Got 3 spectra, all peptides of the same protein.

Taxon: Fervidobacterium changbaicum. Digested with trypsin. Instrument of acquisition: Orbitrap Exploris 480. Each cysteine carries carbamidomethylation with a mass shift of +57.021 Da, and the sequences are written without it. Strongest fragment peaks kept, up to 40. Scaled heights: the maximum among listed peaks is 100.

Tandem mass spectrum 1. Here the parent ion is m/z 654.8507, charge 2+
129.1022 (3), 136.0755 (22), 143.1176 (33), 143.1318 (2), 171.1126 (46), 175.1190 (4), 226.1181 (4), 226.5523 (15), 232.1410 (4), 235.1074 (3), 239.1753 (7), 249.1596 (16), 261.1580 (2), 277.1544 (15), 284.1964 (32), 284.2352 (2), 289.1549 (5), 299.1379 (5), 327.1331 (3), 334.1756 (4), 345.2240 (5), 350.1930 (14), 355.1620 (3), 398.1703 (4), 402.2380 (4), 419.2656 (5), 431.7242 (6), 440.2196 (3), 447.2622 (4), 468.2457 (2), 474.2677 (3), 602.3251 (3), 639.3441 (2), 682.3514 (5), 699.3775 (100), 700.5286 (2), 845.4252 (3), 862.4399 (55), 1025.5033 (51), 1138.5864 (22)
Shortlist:
1) AVLYYPQELGR (confidence 99%)
Fragment matches:
y1+: 175.12
y2+: 232.14
y3+: 345.22
y4+: 474.27
y5+: 602.33
y6+: 699.38
y6++: 350.19
y7+: 862.44
y7++: 431.72
y8+: 1025.50
y9+: 1138.59
b2+: 171.11
b3+: 284.20
b4+: 447.26
y6-NH3+: 682.35
a2+: 143.12
a4+: 419.27
int. PQ: 226.12
int. LY-CO: 249.16
int. LY: 277.15
int. YY-CO: 299.14
int. YY: 327.13
int. PQE: 355.16
int. LYY: 440.22
int. PQEL: 468.25
Imm-Y: 136.08

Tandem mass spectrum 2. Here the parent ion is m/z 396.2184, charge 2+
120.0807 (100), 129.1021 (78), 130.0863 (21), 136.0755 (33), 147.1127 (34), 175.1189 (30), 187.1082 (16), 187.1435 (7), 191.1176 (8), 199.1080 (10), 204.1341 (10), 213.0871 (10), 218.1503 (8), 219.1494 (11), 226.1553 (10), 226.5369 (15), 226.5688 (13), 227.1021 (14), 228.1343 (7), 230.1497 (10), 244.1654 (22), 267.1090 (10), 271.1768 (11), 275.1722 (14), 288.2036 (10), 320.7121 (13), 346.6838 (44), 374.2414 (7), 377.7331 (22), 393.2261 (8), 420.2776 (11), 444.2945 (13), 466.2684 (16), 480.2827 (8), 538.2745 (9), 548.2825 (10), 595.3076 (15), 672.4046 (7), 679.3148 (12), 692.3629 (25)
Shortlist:
1) VPEFTAK (confidence 98%)
Fragment matches:
y1+: 147.11
y2+: 218.15
y4+: 466.27
y5+: 595.31
y6+: 692.36
y6++: 346.68
y1-H2O+: 129.10
y1-NH3+: 130.09
Imm-F: 120.08

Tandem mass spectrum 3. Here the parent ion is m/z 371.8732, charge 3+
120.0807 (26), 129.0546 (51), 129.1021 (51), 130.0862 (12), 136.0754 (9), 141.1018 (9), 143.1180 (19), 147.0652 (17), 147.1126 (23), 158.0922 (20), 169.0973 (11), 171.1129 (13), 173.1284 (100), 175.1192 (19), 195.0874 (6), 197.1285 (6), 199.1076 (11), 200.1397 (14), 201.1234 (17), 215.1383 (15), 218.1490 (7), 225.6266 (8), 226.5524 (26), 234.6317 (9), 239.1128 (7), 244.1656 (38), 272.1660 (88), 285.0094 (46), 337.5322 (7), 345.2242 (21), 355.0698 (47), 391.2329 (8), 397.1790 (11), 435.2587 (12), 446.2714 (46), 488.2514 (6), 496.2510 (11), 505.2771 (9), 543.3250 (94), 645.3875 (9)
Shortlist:
1) TTHGVINFPK (confidence 99%)
Fragment matches:
y1+: 147.11
y2+: 244.17
y3+: 391.23
y4+: 505.28
b4+: 397.18
b5+: 496.25
y1-H2O+: 129.10
y1-NH3+: 130.09
y4-NH3+: 488.25
Imm-F: 120.08

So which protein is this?
Peroxiredoxin (CBS1_06530, A0AAE5XBZ0).

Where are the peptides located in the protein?
VPEFTAK (10-16), TTHGVINFPK (17-26), AVLYYPQELGR (135-145).

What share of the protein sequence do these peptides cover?
covered=28; length=212 residues; coverage=13%